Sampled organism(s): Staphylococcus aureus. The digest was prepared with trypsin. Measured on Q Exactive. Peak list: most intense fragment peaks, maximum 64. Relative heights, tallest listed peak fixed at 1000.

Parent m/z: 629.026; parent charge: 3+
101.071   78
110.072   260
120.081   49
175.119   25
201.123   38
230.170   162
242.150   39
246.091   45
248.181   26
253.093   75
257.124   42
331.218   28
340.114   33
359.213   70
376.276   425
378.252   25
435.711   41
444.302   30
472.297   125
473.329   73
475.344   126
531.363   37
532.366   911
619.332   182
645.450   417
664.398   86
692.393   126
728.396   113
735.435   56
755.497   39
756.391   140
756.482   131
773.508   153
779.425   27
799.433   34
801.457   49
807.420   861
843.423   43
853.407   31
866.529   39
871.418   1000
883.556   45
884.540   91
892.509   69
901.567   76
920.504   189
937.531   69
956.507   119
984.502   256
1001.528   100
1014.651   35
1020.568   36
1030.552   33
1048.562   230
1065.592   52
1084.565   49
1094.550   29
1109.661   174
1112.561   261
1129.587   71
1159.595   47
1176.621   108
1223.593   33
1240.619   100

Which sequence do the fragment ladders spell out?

The 3+ precursor ion, m/z 629.026, has neutral mass 1884.056 Da.

y series (read from the C-terminus; start 19.018, water plus a proton):
y1 376.276: +357.258 = K(+229.16)
y2 475.344: +99.068 = V
y3 532.366: +57.022 = G
y4 645.450: +113.084 = L/I
y5 773.508: +128.058 = Q
y6 901.567: +128.059 = Q
y7 1014.651: +113.084 = L/I
How far from the last y ion to MH+? 870.41 = residues left unassigned

b ladder, read from the N-terminal end, beginning with a proton (1.007):
b1 359.213: +358.206 = E with the terminal +229.16
b2 472.297: +113.084 = L/I
b3 619.332: +147.035 = M(+15.99)
b4 756.391: +137.059 = H
b5 871.418: +115.027 = D
b6 984.502: +113.084 = L/I
b7 1112.561: +128.059 = Q
b8 1240.619: +128.058 = Q

Match: (+229.16)-ELM(+15.99)HDLQQIGVK(+229.16), calculated mass 1884.054 Da. The ladders do not distinguish L from I.

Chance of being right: 0.99
Fragment assignments:
m/z 376.276: y1
m/z 475.344: y2
m/z 532.366: y3
m/z 645.450: y4
m/z 773.508: y5
m/z 901.567: y6
m/z 1014.651: y7
m/z 359.213: b1
m/z 472.297: b2
m/z 619.332: b3
m/z 756.391: b4
m/z 871.418: b5
m/z 984.502: b6
m/z 1112.561: b7
m/z 1240.619: b8
m/z 756.482: y5-NH3
m/z 884.540: y6-NH3
m/z 692.393: b4-CH4SO
m/z 807.420: b5-CH4SO
m/z 853.407: b5-H2O
m/z 920.504: b6-CH4SO
m/z 1048.562: b7-CH4SO
m/z 1094.550: b7-H2O
m/z 1176.621: b8-CH4SO
m/z 1223.593: b8-NH3
m/z 331.218: a1
m/z 444.302: a2
m/z 728.396: a4
m/z 843.423: a5
m/z 956.507: a6
m/z 1084.565: a7
m/z 242.150: internal-LQ
m/z 253.093: internal-HD
m/z 257.124: internal-QQ
m/z 101.071: imm. Q
m/z 110.072: imm. H
m/z 230.170: whole tag